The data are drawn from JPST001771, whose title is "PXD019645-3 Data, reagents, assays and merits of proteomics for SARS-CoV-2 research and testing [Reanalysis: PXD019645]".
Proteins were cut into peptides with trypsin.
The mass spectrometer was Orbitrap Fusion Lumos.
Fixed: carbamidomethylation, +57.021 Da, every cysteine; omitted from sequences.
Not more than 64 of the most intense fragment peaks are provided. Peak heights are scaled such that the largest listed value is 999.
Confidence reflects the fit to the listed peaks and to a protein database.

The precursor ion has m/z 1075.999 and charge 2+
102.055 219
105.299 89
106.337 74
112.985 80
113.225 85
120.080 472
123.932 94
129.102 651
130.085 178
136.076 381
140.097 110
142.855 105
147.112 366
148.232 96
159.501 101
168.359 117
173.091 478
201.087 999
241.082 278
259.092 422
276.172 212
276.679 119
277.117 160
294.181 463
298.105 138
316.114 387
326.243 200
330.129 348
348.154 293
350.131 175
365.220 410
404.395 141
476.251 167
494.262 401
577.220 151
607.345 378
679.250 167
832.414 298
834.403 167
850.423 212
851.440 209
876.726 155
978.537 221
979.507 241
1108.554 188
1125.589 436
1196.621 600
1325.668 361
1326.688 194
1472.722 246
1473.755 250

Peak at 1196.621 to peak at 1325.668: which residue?
Gap of 129.047 observed, consistent with residue mass 129.043 for glutamate (E).

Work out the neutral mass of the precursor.
From (m/z − 1.00728) × 2 we get 2149.983 Da.

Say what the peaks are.
Imm-E = 102.055 | Imm-F = 120.080 | y1-H2O = 129.102 | y1-NH3 = 130.085 | Imm-Y = 136.076 | y1 = 147.112 | a2 = 173.091 | b2 = 201.087 | internal-EE-H2O = 241.082 | internal-EE = 259.092 | y2-H2O = 276.172 | internal-FE = 277.117 | y2 = 294.181 | internal-EEG-H2O = 298.105 | internal-EEG = 316.114 | b3 = 330.129 | internal-FEA = 348.154 | y3 = 365.220 | y4-H2O = 476.251 | y4 = 494.262 | y5 = 607.345 | b6 = 679.250 | y7-H2O = 832.414 | y7 = 850.423 | y8 = 978.537 | y9-NH3 = 1108.554 | y9 = 1125.589 | y10 = 1196.621 | y11 = 1325.668 | y12 = 1472.722

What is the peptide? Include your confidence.
* AEEEGYFEAFKNELEAFK [secure, 99%]

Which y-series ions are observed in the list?
y1, y2, y3, y4, y5, y7, y8, y9, y10, y11 and y12.

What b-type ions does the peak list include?
b2, b3 and b6.

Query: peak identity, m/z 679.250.
It is b6 at m/z 679.250: the first 6 residues (AEEEGY), charge 1+.

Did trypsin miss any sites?
1, on the C-terminal side of K11.